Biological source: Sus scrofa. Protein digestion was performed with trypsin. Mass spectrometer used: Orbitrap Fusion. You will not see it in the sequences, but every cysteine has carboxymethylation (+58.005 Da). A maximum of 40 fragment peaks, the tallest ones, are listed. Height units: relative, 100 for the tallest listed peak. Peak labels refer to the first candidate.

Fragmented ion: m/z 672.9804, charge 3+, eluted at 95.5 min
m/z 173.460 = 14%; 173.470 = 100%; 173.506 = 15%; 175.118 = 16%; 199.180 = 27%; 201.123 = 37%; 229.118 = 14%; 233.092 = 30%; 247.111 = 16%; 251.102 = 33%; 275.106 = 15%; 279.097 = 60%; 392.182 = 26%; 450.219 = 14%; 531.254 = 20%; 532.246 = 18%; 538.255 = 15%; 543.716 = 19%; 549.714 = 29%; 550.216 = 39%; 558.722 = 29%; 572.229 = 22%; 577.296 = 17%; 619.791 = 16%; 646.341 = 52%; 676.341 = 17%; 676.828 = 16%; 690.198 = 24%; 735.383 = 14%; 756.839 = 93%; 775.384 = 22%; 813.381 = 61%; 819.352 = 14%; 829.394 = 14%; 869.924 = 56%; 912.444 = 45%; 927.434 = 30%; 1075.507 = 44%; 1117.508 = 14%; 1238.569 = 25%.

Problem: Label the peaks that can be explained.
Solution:
756.84: y12++
813.38: y13++
279.10: b2
869.92: y14++
646.34: y6
912.44: y8
1075.51: y9
201.12: int VT
251.10: a2
927.43: y15++
392.18: b3
1238.57: y10
775.38: y7
247.11: int LC-CO
619.79: y10++
538.26: y9++
275.11: int LC
229.12: int DL
450.22: y4

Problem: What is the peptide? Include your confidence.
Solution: YDLLCLYYHEPVTSDK (high)

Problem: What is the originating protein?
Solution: Calsequestrin (A0A8D0QQC6), residues 49 to 64 (shared; other genes: 21).

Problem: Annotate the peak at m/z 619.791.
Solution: The ion observed at m/z 619.791 is y10++. It represents the last 10 residues (YYHEPVTSDK), charge 2+.

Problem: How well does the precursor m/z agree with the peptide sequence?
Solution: The error is +0.4 ppm relative to the theoretical m/z of 672.9802.

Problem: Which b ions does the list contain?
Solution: b2 and b3.